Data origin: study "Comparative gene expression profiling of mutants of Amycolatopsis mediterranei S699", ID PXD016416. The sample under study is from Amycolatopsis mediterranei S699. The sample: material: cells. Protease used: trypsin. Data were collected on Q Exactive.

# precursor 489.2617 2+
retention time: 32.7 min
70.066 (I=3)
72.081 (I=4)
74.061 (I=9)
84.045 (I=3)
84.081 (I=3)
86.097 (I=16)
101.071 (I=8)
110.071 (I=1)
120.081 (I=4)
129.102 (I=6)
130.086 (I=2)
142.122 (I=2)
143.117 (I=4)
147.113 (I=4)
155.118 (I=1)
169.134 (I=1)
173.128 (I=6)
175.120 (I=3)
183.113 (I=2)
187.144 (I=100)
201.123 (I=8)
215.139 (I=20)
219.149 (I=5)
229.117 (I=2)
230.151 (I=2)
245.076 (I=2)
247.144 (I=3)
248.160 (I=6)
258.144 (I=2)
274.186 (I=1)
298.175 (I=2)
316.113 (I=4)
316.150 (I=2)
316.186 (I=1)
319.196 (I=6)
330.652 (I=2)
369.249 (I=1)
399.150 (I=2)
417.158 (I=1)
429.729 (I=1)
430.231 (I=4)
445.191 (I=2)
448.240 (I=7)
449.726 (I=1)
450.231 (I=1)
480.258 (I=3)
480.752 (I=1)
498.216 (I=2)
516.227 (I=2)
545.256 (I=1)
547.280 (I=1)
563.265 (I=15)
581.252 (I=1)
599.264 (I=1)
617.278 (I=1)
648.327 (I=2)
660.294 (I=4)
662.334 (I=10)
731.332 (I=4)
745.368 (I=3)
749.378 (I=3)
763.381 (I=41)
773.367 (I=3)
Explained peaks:
147.113: y1 +K
248.160: y2 +T
319.196: y3 +A
448.240: y4 +E
563.265: y5 +D
662.334: y6 +V
763.381: y7 +T
215.139: b2 +TL
316.186: b3 +T
129.102: y1-H2O
130.086: y1-NH3
230.151: y2-H2O
430.231: y4-H2O
545.256: y5-H2O
745.368: y7-H2O
429.729: y8-H2O++
298.175: b3-H2O
74.061: a1
187.144: a2
480.258: prec-H2O++
480.752: prec-NH3++
173.128: internal-TV-CO
183.113: internal-TV-H2O
201.123: internal-TV
245.076: internal-DE
316.113: internal-DEA
316.150: internal-TVD
417.158: internal-DEAT
445.191: internal-TVDE
72.081: immonium V
84.045: immonium E-H2O
84.081: immonium K-NH3
86.097: immonium L/I
Proposed peptide: TLTVDEATK (very high, 99%)
Chemical formula: C41H72N10O17
Precursor error: +1.2 ppm
Bonds covered: 7 of 8
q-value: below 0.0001
Organism: Amycolatopsis mediterranei
Precursor neutral mass: 976.509 Da
Stretches of unproven order: T1-L2